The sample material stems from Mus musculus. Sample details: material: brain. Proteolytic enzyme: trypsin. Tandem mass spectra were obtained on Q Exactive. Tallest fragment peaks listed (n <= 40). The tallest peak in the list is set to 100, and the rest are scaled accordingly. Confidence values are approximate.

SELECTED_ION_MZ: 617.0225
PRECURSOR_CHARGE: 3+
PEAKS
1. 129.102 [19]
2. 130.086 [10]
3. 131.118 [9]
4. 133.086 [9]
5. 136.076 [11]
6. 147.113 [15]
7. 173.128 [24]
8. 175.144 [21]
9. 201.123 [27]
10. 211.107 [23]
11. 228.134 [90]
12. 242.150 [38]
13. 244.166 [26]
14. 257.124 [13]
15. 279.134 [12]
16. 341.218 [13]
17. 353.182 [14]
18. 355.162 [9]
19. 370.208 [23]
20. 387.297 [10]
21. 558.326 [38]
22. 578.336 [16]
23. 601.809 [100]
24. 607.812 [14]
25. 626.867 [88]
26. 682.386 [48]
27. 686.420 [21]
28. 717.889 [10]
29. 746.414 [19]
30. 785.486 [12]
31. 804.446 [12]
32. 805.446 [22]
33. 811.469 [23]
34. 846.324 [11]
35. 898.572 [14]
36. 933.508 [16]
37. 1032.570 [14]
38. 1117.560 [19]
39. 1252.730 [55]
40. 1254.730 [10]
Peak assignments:
147.113: y1 +K
558.326: y6
686.420: y7 +K
785.486: y8 +V
898.572: y9 +L
578.336: y12(2+) +GAE
1252.730: y13 +P
626.867: y13(2+)
811.469: y16(2+) +LQQ
228.134: b2 +VQ
341.218: b3 +L
129.102: y1-H2O
130.086: y1-NH3
682.386: y14-NH3(2+)
746.414: y15-NH3(2+)
211.107: b2-NH3
804.446: b8-H2O
242.150: QL internal
257.124: QQ internal
355.162: PGAE internal
370.208: QLQ internal
Suggested sequence: VQLQQPGAELVKPGASVK
Probability: 99%
Not ruled out: none found
Modified residues: none
Elemental formula: C82H141N23O25
Error: -0.7 ppm
Matched intensity: 61%
Backbone bonds with an ion: 9 of 17
Observed mass: 1848.046 Da
Specificity: one end was not made by the enzyme
Order taken from the database: V1-Q2, G7-E9, P13-V17